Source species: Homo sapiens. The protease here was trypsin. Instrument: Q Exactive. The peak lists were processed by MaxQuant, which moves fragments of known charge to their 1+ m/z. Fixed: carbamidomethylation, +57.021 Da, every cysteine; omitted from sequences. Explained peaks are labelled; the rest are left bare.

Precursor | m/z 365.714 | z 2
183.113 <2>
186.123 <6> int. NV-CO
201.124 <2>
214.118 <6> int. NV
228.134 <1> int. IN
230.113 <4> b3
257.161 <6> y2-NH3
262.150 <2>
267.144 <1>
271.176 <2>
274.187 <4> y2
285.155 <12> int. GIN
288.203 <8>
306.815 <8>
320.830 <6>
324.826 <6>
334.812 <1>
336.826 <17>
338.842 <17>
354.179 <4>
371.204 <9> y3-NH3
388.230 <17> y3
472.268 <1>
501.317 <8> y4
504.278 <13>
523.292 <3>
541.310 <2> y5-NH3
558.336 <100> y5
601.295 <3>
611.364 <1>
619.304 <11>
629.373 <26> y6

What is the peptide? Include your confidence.
TAGINVR
Match confidence: high

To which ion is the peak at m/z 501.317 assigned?
The peak at m/z 501.317 is assigned to y4, which represents the last 4 residues (INVR), charge 1+.

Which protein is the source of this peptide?
T-complex protein 1 subunit delta (CCT4, P50991), residues 490 to 496.

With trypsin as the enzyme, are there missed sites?
No, none.

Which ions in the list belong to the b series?
b3.